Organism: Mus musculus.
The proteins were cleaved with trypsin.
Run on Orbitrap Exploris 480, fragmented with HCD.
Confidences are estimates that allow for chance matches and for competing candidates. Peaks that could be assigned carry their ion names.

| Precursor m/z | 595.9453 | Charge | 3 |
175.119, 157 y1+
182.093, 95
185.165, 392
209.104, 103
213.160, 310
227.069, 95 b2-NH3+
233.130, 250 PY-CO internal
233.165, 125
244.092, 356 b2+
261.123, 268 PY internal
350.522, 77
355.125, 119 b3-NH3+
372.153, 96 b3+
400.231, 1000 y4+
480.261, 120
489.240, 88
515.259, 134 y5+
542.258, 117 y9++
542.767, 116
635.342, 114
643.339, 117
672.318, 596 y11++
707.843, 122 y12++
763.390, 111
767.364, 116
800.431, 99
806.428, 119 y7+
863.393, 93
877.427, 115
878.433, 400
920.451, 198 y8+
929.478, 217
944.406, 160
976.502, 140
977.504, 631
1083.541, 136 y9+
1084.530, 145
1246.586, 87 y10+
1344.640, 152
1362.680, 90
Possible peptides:
1. DQQAPYYNYKDPAGR (confidence 0.99)
PTMs: none
Formula: C79H112N22O26
Error: +1.3 ppm
Matched intensity: 48%
Backbone bonds with an ion: 10 of 14
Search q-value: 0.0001
Organism: Mus musculus
Measured neutral mass: 1784.814 Da